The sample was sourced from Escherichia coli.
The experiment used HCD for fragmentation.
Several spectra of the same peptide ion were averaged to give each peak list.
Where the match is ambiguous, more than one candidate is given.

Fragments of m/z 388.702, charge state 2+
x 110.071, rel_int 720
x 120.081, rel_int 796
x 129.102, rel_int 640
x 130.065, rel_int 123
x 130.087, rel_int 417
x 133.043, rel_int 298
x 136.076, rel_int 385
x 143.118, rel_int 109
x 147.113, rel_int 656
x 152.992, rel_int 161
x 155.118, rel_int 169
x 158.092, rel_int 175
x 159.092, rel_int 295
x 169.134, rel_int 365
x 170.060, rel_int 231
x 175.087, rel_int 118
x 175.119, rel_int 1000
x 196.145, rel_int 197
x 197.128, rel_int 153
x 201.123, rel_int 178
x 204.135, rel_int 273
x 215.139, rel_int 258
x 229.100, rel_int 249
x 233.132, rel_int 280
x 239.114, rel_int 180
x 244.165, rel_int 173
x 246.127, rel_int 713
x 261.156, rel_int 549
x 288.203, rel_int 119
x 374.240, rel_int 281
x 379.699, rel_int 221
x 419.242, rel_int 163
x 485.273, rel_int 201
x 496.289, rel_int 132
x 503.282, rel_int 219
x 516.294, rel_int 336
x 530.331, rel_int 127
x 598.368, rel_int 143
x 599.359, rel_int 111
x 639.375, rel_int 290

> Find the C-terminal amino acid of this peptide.
That is lysine (K).

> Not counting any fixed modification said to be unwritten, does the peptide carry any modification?
Yes. What should be reported: carbamidomethylation on C1.

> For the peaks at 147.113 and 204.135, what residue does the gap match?
Gap of 57.022 observed, consistent with residue mass 57.021 for glycine (G).

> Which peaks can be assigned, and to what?
  129.102 y1-H2O
  130.087 y1-NH3
  133.043 a1
  147.113 y1
  204.135 y2
  246.127 a2
  261.156 y3
  374.240 y4
  379.699 prec-H2O^2
  485.273 y5-H2O
  503.282 y5

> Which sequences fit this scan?
1. C(cam)LELGGK (very high, 99%)

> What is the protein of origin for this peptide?
Lactaldehyde dehydrogenase (aldA, P25553), residues 249 to 255.

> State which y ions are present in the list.
y1, y2, y3, y4 and y5.

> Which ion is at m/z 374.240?
The identity of the m/z 374.240 peak is y4: the last 4 residues (LGGK), charge 1+.